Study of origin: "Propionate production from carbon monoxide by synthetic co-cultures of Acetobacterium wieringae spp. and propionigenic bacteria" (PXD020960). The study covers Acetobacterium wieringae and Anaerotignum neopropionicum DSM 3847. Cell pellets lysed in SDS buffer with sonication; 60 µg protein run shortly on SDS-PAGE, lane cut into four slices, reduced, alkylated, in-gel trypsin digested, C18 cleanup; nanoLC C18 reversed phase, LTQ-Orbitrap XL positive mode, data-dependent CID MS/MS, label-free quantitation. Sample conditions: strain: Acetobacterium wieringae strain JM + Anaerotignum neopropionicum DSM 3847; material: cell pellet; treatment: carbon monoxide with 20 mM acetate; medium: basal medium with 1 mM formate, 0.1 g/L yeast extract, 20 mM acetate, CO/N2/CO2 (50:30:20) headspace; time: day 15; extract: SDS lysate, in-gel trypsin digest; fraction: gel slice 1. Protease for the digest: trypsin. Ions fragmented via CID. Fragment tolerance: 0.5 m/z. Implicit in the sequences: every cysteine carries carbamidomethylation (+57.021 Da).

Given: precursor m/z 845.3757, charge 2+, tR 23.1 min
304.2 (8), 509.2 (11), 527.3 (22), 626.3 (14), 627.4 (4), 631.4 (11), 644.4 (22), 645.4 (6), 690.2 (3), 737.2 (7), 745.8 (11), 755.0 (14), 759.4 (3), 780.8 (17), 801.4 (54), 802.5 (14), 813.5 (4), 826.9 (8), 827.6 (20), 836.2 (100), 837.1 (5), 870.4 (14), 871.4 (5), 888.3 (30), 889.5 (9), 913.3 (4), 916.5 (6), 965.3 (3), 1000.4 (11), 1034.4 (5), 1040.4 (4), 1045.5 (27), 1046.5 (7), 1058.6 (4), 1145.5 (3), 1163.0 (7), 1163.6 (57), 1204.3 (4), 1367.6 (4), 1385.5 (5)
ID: VVDGDGFSKEEPM[Oxidation]TY (highly likely, 85%); ERGWDEDGIPTEER picked at isotope +1 (less likely, 10%)
Different peptides fit this precursor.
Chemical formula: C73H108N16O28S; Theoretical neutral mass: 1688.7240 Da; Precursor error: +7.6 ppm; Matched intensity: 46%; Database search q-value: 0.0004; Measured neutral mass: 1688.737 Da; Termini: one end was not made by the enzyme; Order not shown by the fragments: V1-F7, K9-E10, P12-T14
Annotated peaks under the best match: y4-H2O = 509.2 | y4 = 527.3 | b7 = 690.2 | b14^2 = 755.0 | b8-H2O = 759.4 | precursor-H2O^2 = 836.2 | b9-NH3 = 888.3 | y7 = 913.3 | y8 = 1000.4 | b10 = 1034.4 | b11-H2O = 1145.5 | b11 = 1163.6